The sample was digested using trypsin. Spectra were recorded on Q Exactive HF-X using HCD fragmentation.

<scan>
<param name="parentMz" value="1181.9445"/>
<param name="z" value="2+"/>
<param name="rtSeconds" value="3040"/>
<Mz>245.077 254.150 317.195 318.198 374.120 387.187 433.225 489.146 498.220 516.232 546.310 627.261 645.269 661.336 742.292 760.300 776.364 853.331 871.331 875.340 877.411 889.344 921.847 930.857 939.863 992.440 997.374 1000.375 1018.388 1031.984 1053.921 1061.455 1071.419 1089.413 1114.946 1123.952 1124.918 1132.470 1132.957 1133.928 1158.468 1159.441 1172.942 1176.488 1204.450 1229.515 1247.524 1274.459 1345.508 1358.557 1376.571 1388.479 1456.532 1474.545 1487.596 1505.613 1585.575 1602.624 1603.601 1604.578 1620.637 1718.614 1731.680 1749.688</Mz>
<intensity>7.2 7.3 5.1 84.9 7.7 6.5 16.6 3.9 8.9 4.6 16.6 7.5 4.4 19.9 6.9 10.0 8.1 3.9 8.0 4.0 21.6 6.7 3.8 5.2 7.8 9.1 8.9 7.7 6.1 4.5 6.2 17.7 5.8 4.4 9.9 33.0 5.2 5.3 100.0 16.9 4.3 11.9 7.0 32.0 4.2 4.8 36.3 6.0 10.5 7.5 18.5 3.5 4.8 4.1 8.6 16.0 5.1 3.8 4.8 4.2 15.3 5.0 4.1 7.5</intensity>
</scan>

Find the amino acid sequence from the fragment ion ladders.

At charge 2+, a precursor m/z of 1181.9445 gives a neutral mass of 2361.874 Da.

Starting from water plus a proton (19.018), the y series reads from the C-terminus:
y2 318.198: +299.180 = tentatively L/I + W, order unknown
y3 433.225: +115.027 = D
y4 546.310: +113.085 = L/I
y5 661.336: +115.026 = D
y6 776.364: +115.028 = D
y7 877.411: +101.047 = T
y8 992.440: +115.029 = D
y9 1159.441: +167.001 = S(+79.97)
y10 1274.459: +115.018 = D
y11 1345.508: +71.049 = A
y12 1474.545: +129.037 = E
y13 1603.601: +129.056 = E
y14 1718.614: +115.013 = D
From the last y ion up to MH+: 644.27 = an open gap

b-ion ladder, read starting at the N-terminus, from a single proton (1.007):
b? 387.187: +386.180 = an open gap
b? 516.232: +129.045 = E
b? 645.269: +129.037 = E
b? 760.300: +115.031 = D
b? 889.344: +129.044 = E
b? 1018.388: +129.044 = E
b? 1089.413: +71.025 = A
b? 1204.450: +115.037 = D

Result: (386.180 Da)EEDEEADS(+79.97)DTDDLD(299.180 Da), incomplete where a mass is shown. L stands for leucine or isoleucine, which have the same mass.

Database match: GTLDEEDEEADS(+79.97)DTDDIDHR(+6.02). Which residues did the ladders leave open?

GTLD weighs 386.180, for the gap of 386.180.
HR(+6.02) weighs 299.180, for the gap of 299.180.
Its calculated mass is 2361.870 Da, and the precursor gives 2361.874.

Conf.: 99%
Peak labels:
internal DE: 245.077
b3-H2O: 254.150
y2: 318.198
internal DEE: 374.120
b4: 387.187
y3: 433.225
internal DEED: 489.146
b5-H2O: 498.220
b5: 516.232
y4: 546.310
b6-H2O: 627.261
b6: 645.269
y5: 661.336
b7-H2O: 742.292
b7: 760.300
y6: 776.364
b8-H2O: 871.331
y15-H3PO4++: 875.340
y7: 877.411
b8: 889.344
y16-H3PO4++: 939.863
y8: 992.440
y17-H3PO4++: 997.374
b9-H2O: 1000.375
b9: 1018.388
y18-H3PO4++: 1053.921
y9-H3PO4: 1061.455
b10-H2O: 1071.419
b10: 1089.413
parent-H3PO4++: 1132.957
y9: 1159.441
parent-H2O++: 1172.942
y10-H3PO4: 1176.488
b11: 1204.450
y11-H3PO4: 1247.524
y10: 1274.459
y11: 1345.508
y12-H3PO4: 1376.571
y12-H2O: 1456.532
y12: 1474.545
y13-H3PO4: 1505.613
y13-H2O: 1585.575
y13: 1603.601
b15-H3PO4: 1604.578
y14-H3PO4: 1620.637
y14: 1718.614
y15-H3PO4: 1749.688